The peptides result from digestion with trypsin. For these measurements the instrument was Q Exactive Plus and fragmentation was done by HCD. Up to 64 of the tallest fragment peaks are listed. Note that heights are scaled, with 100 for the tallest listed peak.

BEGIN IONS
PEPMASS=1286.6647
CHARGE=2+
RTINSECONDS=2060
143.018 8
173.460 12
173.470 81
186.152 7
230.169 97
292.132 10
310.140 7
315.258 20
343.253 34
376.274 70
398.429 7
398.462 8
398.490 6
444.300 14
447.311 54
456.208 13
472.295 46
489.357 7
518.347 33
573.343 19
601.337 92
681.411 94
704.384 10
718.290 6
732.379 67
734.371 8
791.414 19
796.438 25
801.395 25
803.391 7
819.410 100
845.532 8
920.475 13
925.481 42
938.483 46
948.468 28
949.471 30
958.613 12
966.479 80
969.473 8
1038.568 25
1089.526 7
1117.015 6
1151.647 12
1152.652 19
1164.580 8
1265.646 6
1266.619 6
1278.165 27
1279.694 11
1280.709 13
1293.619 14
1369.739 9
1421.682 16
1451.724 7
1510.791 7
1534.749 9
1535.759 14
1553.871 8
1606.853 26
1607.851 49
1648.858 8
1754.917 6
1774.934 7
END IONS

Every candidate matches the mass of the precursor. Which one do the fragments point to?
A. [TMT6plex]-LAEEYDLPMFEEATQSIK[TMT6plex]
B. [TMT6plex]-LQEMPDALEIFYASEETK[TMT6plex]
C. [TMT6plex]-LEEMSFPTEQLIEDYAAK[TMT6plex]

Selected: C, [TMT6plex]-LEEMSFPTEQLIEDYAAK[TMT6plex].

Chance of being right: 99%
Fragment matches: 230.169 -> whole tag, 315.258 -> a1, 343.253 -> b1, 376.274 -> y1, 444.300 -> a2, 447.311 -> y2, 456.208 -> internal PTEQ, 472.295 -> b2, 518.347 -> y3, 573.343 -> a3, 601.337 -> b3, 681.411 -> y4, 704.384 -> a4, 732.379 -> b4, 791.414 -> a5, 796.438 -> y5, 801.395 -> b5-H2O, 819.410 -> b5, 925.481 -> y6, 938.483 -> a6, 948.468 -> b6-H2O, 949.471 -> b6-H2O M+1, 966.479 -> b6, 1038.568 -> y7, 1151.647 -> y8, 1164.580 -> b8, 1279.694 -> y9, 1293.619 -> b9, 1421.682 -> b10, 1534.749 -> b11, 1535.759 -> b11 M+1, 1606.853 -> y12, 1607.851 -> y12 M+1